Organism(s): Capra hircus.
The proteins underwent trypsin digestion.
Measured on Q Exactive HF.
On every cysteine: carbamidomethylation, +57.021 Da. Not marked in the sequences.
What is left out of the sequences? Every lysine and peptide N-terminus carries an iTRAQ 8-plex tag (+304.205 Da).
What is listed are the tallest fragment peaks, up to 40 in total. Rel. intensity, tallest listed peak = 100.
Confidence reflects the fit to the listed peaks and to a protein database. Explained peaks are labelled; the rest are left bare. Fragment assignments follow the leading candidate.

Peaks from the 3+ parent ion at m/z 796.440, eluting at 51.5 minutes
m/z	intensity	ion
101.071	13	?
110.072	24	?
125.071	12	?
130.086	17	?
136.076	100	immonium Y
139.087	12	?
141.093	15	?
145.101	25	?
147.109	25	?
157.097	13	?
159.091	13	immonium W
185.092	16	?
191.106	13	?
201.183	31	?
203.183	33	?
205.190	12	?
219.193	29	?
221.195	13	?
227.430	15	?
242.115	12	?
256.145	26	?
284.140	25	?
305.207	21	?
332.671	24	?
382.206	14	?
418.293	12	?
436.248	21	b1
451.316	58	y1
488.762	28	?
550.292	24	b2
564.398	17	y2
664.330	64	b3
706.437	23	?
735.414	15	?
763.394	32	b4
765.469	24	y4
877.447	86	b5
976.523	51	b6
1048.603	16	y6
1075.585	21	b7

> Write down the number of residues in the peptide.
15 residues long.

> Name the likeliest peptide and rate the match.
1. MNNVNVVYTPWSNLK [firm, 99%]